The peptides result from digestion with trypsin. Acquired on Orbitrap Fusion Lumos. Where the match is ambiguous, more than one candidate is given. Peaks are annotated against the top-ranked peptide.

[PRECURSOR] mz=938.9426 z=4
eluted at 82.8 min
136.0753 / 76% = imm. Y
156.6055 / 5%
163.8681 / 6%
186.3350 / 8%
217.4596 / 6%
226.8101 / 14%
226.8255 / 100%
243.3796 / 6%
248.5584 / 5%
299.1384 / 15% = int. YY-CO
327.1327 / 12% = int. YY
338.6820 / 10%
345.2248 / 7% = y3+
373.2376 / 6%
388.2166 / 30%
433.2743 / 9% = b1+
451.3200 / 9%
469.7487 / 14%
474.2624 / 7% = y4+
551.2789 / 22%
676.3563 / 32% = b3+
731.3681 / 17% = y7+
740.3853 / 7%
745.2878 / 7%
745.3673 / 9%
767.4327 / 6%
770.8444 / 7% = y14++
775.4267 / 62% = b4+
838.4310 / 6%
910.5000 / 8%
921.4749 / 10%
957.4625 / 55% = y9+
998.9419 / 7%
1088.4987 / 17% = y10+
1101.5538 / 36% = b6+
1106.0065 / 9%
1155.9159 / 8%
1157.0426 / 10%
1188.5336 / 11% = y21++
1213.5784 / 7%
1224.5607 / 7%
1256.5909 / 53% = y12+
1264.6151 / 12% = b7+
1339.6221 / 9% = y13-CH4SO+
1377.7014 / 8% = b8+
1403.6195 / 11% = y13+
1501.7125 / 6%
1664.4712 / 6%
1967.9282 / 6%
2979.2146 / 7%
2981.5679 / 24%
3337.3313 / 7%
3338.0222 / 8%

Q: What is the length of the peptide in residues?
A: It has 29 residues.

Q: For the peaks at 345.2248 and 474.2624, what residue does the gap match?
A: gap=129.0376; residue=glutamate (E); residue mass=129.0426

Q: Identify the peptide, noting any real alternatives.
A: (tmtpro)-QENVYYYITTLNENYHM(ox)PAMPEGAEEGIR, 0.99